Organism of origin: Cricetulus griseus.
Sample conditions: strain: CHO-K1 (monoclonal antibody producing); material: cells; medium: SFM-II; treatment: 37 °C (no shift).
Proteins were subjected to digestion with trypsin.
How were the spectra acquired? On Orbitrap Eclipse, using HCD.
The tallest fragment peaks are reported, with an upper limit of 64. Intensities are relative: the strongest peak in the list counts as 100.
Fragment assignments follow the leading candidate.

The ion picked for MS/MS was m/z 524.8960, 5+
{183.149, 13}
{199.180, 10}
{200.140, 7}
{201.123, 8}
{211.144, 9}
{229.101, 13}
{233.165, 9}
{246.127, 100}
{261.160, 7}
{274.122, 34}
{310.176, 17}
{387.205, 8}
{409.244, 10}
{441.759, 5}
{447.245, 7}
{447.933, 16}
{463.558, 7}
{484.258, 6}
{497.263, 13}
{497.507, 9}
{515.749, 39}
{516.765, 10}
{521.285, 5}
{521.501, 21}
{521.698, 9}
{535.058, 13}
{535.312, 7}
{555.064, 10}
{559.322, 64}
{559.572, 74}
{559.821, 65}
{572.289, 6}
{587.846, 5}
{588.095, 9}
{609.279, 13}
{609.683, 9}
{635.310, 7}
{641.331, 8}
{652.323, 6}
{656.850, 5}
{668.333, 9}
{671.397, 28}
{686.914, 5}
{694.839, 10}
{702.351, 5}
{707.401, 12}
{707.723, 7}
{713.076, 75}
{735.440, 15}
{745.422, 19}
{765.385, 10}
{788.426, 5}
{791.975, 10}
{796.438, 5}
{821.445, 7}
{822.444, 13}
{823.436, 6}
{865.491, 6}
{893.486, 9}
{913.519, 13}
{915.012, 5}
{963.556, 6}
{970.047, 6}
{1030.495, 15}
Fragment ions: 310.176 is y2, 409.244 is y3, 652.323 is y5, 671.397 is y11^2, 447.933 is y11^3, 735.440 is y12^2, 713.076 is y18^3, 274.122 is b2, 387.205 is b3, 484.258 is b4, 246.127 is a2, 668.333 is PTRPTD internal
Likeliest peptide: C[Carbamidomethyl]ILPPTRPTDKPLRLPLQDVYK
Match probability: 0.90
Lower-ranked matches: n/a
Modifications: carbamidomethylation on C1; Formula: C119H198N32O32S; Calculated monoisotopic mass: 2619.4571 Da; Observed mass: 2619.444 Da